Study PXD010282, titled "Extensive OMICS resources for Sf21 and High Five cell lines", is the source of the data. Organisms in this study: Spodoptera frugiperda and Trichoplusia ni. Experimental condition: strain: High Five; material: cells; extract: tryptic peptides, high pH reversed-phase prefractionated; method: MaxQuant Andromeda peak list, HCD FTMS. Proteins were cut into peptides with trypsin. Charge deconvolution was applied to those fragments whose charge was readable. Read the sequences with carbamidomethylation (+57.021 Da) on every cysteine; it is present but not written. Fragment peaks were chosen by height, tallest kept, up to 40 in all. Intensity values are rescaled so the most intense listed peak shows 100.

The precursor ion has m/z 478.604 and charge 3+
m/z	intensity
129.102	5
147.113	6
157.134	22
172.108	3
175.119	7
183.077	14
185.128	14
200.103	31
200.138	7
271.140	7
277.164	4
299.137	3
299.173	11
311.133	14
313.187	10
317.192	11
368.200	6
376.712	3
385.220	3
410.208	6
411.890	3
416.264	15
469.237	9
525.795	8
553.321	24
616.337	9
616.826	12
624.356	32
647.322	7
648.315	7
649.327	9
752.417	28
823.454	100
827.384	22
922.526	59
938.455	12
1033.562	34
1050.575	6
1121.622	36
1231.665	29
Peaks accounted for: a2 = 157.134, int(AQ-CO) = 172.108, y1 = 175.119, b2 = 185.128, int(AQ) = 200.103, int(AQA) = 271.140, y5 2+ = 277.164, int(AQV) = 299.173, b3 = 313.187, y3 = 317.192, y7-NH3 2+ = 368.200, y7 2+ = 376.712, y4 = 416.264, y10 2+ = 525.795, y5 = 553.321, y12-NH3 2+ = 616.826, y6 = 624.356, y7 = 752.417, y8 = 823.454, y9 = 922.526, y10-NH3 = 1033.562, y10 = 1050.575, y11 = 1121.622
Candidates, best first:
* LAQAQVAQAHVAAR: 99%
PTMs: none; Cleavages seen: 11 of 13; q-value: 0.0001; Precursor neutral mass: 1432.790 Da; Order taken from the database: L1-A2